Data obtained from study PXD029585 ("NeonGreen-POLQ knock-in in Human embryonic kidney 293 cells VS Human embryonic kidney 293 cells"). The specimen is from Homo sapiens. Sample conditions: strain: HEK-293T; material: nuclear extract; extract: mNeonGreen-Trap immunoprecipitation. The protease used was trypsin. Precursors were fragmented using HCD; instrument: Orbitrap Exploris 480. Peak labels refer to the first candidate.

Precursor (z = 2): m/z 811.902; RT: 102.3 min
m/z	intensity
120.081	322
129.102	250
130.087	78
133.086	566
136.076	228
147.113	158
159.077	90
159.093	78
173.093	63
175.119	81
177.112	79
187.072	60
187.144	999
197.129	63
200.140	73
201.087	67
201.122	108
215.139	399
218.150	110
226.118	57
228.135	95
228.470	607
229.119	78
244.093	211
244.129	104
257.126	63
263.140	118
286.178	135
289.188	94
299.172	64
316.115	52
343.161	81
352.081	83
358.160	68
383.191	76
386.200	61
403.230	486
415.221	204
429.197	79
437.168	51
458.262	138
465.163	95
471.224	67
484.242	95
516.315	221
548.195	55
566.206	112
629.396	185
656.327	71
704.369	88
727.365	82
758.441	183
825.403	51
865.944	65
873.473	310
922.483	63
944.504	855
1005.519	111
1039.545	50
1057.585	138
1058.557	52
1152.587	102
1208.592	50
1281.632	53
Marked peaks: 129.102 = y(1)-H2O | 130.087 = y(1)-NH3 | 147.113 = y(1) | 159.077 = int. AD-CO | 173.093 = int. AE-CO | 187.072 = int. AD | 187.144 = a(2) | 197.129 = b(2)-H2O | 200.140 = y(2)-H2O | 201.087 = int. AE | 201.122 = y(2)-NH3 | 215.139 = b(2) | 218.150 = y(2) | 228.135 = int. IN | 257.126 = int. NAA | 286.178 = b(3) | 289.188 = y(3) | 299.172 = int. INA | 316.115 = int. ADE | 352.081 = int. AEC(+47.98) | 358.160 = int. DEL | 386.200 = y(4)-NH3 | 403.230 = y(4) | 415.221 = b(4) | 429.197 = int. LADE | 465.163 = int. IAEC(+47.98) | 516.315 = y(5) | 566.206 = b(5) | 629.396 = y(6) | 758.441 = y(7) | 873.473 = y(8) | 944.504 = y(9) | 1057.585 = y(10) | 1208.592 = y(11)
Possible identities:
1. TIAEC(+47.98)LADELINAAK | 0.90
Chemical formula: C67H115N17O27S; Theoretical neutral mass: 1621.7869 Da; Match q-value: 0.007; From protein: Small ribosomal subunit protein uS7 (RPS5, P46782); Protein positions: 168-182; Organism: Homo sapiens; Measured neutral mass: 1621.789 Da; Stretches of unproven order: T1-I2